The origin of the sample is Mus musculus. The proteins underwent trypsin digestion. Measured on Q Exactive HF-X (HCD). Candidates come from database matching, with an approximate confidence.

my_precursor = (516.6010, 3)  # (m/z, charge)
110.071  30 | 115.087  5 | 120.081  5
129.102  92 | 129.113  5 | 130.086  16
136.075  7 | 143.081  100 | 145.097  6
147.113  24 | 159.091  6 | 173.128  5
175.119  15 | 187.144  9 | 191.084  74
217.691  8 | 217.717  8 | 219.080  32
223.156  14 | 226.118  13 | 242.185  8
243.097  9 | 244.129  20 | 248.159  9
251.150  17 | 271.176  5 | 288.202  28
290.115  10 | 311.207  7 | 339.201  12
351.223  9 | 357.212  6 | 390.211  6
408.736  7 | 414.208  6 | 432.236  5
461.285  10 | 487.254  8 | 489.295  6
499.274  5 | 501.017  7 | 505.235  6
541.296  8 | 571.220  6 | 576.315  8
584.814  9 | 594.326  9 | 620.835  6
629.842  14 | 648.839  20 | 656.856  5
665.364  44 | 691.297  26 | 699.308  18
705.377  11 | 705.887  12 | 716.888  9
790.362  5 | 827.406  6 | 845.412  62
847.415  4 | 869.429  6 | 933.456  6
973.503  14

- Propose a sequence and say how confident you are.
  SMAATIKPGDDWKK
Posterior probability: 99%

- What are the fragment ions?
  y1-H2O = 129.102 | y1-NH3 = 130.086 | y1 = 147.113 | imm W = 159.091 | a2 = 191.084 | b2 = 219.080 | int AAT-H2O = 226.118 | int AAT = 244.129 | b3 = 290.115 | int AATI = 357.212 | y7-H2O²⁺ = 414.208 | y3 = 461.285 | y8²⁺ = 487.254 | y4 = 576.315 | y10²⁺ = 594.326 | y11-H2O²⁺ = 620.835 | y11²⁺ = 629.842 | y12-NH3²⁺ = 656.856 | y12²⁺ = 665.364 | int PGDDWK = 699.308 | y7-H2O = 827.406 | y7 = 845.412 | y8 = 973.503